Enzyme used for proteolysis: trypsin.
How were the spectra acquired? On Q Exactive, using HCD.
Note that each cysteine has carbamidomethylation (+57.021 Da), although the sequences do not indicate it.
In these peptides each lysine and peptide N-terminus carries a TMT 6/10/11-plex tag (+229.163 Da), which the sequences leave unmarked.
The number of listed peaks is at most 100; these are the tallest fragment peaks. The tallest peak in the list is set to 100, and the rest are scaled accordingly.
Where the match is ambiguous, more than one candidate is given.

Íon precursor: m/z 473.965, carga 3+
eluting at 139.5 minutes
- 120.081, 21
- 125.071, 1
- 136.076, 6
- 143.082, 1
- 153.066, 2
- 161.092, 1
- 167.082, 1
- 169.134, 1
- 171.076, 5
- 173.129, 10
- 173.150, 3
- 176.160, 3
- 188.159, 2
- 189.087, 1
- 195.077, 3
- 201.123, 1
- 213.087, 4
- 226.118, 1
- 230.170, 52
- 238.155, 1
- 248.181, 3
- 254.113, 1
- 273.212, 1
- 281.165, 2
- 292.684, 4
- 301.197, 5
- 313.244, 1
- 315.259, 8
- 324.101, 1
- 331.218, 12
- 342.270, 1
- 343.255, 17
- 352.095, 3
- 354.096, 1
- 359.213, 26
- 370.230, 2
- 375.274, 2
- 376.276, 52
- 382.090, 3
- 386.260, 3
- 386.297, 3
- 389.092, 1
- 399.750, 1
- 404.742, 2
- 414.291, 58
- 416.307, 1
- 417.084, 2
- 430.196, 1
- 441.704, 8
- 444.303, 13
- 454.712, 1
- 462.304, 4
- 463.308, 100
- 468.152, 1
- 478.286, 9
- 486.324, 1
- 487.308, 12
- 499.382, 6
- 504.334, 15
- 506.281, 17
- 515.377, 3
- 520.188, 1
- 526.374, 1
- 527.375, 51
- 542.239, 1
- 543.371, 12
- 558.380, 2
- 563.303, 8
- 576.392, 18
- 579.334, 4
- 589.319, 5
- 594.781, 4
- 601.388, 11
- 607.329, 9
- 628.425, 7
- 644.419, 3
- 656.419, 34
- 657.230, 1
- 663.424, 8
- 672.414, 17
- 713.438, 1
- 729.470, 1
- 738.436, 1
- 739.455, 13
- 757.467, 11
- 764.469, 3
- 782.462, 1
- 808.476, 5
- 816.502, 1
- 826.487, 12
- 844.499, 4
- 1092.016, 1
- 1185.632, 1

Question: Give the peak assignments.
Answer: y1 at 376.28; y2 at 463.31; y3 at 576.39; y4 at 663.42; y5 at 764.47; b1 at 343.26; b2 at 414.29; b3 at 527.38; b4 at 656.42; b5 at 757.47; b6 at 844.50; y3-H2O at 558.38; b5-H2O at 739.46; b6-H2O at 826.49; a1 at 315.26; a2 at 386.30; a3 at 499.38; a4 at 628.43; a5 at 729.47; a6 at 816.50; int. TS-CO at 161.09; int. TS-H2O at 171.08; int. SL-CO at 173.13; int. TS at 189.09; int. SL at 201.12; tag ion at 230.17

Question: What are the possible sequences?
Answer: {"IALETSLSK": 0.99}

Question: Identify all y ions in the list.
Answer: y1, y2, y3, y4 and y5.

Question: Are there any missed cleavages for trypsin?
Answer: No site was missed.

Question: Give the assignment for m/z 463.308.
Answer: That peak, m/z 463.308, is y2: the last 2 residues (SK), charge 1+.

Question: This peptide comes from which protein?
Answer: Intercellular adhesion molecule 3 (ICAM3, P32942), residues 63 to 71.